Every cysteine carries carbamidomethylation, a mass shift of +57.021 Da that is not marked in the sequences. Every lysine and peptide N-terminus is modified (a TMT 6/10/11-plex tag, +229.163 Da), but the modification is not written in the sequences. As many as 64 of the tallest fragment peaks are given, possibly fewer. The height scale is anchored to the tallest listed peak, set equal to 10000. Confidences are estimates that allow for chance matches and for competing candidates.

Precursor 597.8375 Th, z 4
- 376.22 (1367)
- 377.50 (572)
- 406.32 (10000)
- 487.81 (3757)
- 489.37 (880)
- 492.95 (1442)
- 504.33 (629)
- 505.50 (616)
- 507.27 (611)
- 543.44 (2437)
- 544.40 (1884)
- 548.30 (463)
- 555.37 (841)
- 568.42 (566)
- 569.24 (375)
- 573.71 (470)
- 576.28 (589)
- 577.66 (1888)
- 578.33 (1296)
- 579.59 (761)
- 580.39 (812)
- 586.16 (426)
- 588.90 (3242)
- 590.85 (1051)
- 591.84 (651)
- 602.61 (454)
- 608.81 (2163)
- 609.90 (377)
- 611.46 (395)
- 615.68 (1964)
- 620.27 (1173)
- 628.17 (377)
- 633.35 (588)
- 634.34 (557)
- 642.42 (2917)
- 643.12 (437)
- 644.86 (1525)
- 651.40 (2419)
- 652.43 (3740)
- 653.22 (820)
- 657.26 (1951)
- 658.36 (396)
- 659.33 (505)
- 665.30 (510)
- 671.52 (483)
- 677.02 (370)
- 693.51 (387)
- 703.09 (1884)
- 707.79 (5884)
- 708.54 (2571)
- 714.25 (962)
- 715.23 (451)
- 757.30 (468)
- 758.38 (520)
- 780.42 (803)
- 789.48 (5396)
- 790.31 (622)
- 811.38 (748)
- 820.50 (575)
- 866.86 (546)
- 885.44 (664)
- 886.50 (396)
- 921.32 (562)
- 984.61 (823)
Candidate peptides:
1. AQDLPMVTSELYPPQLK (firm, 99%)
Mass error: +1.4 ppm | Matched intensity: 58% | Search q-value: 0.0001 | Source protein: Isoform 2 of Extended synaptotagmin-1 (ESYT1, Q9BSJ8-2) | Taxon: Homo sapiens | Observed mass: 2387.321 Da | Order not shown by the fragments: A1-L4, P5-M6, P14-Q15
Fragment matches:
- 376.22 (1367) = y1
- 377.50 (572) = unknown
- 406.32 (10000) = y5++
- 487.81 (3757) = y6++
- 489.37 (880) = y2
- 492.95 (1442) = unknown
- 504.33 (629) = unknown
- 505.50 (616) = unknown
- 507.27 (611) = unknown
- 543.44 (2437) = b8++
- 544.40 (1884) = unknown
- 548.30 (463) = unknown
- 555.37 (841) = unknown
- 568.42 (566) = unknown
- 569.24 (375) = unknown
- 573.71 (470) = unknown
- 576.28 (589) = unknown
- 577.66 (1888) = unknown
- 578.33 (1296) = unknown
- 579.59 (761) = unknown
- 580.39 (812) = unknown
- 586.16 (426) = unknown
- 588.90 (3242) = unknown
- 590.85 (1051) = unknown
- 591.84 (651) = unknown
- 602.61 (454) = unknown
- 608.81 (2163) = y8++
- 609.90 (377) = unknown
- 611.46 (395) = unknown
- 615.68 (1964) = unknown
- 620.27 (1173) = unknown
- 628.17 (377) = unknown
- 633.35 (588) = unknown
- 634.34 (557) = unknown
- 642.42 (2917) = b10-H2O++
- 643.12 (437) = unknown
- 644.86 (1525) = unknown
- 651.40 (2419) = b10++
- 652.43 (3740) = y9++
- 653.22 (820) = unknown
- 657.26 (1951) = b4
- 658.36 (396) = b4 isotope
- 659.33 (505) = unknown
- 665.30 (510) = unknown
- 671.52 (483) = unknown
- 677.02 (370) = unknown
- 693.51 (387) = unknown
- 703.09 (1884) = y10++
- 707.79 (5884) = b11++
- 708.54 (2571) = unknown
- 714.25 (962) = y4
- 715.23 (451) = y4 isotope
- 757.30 (468) = unknown
- 758.38 (520) = unknown
- 780.42 (803) = b12-H2O++
- 789.48 (5396) = b12++
- 790.31 (622) = unknown
- 811.38 (748) = y5
- 820.50 (575) = unknown
- 866.86 (546) = unknown
- 885.44 (664) = b6
- 886.50 (396) = unknown
- 921.32 (562) = unknown
- 984.61 (823) = b7

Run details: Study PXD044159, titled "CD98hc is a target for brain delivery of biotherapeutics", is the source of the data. Taxonomy: Homo sapiens. Proteins were proteolysed with trypsin. Data were collected with CID fragmentation on Orbitrap Fusion. The fragment scans are low resolution (about ±0.5 m/z).